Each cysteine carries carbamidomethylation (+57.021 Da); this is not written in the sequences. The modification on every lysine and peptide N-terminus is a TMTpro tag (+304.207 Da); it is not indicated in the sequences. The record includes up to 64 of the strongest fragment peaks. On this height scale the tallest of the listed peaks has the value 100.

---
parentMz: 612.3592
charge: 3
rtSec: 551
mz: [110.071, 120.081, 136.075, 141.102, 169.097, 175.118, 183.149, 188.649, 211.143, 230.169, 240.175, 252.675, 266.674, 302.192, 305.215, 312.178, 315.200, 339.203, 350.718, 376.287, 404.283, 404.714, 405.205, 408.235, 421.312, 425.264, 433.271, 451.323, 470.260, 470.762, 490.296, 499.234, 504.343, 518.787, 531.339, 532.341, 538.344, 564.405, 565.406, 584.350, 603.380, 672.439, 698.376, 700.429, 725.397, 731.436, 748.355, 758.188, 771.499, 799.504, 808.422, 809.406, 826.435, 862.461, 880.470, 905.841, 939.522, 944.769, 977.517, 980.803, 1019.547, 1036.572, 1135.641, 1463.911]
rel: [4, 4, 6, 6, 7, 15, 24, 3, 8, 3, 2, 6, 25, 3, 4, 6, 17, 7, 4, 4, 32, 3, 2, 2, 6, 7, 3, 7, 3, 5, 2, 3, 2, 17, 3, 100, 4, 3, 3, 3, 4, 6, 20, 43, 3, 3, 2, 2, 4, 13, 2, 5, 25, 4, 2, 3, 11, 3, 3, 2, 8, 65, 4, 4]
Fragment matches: y1 +R at 175.12; y2 +H at 312.18; y3 +L at 425.26; y4 +L at 538.34; y5 +C at 698.38; y6 +Q at 826.44; y7 +L at 939.52; y7++ at 470.26; y8 +P at 1036.57; y8++ at 518.79; y9 +V at 1135.64; b1 +V at 404.28; b2 +Q at 532.34; b4 +PA at 700.43; b5 +V at 799.50; y3-NH3 at 408.24; y6-NH3 at 809.41; y6-NH3++ at 405.21; y8-NH3 at 1019.55; a1 at 376.29; a2 at 504.34; a4 at 672.44; a5 at 771.50; internal PA-CO at 141.10; internal PA at 169.10; internal PL-CO at 183.15; internal PL at 211.14; internal PLQ at 339.20; internal PLQC at 499.23; internal PLQCLL at 725.40; Imm-H at 110.07; whole tag at 305.22
Candidates:
1. VQPAVPLQCLLHR, 99%
Formula: C76[13C]7H140N22[15N]2O20S
Backbone bonds with an ion: 11 of 12
Order taken from the database: P3-A4

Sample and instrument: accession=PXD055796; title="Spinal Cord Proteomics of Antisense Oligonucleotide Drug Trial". The material is from Homo sapiens. Sample details: run type: fraction series; material: spinal cord tissue; extract: high-pH reversed-phase peptide fraction; fraction: 23. Protein digestion was performed with trypsin. Note that the data were acquired on Orbitrap Astral with HCD fragmentation.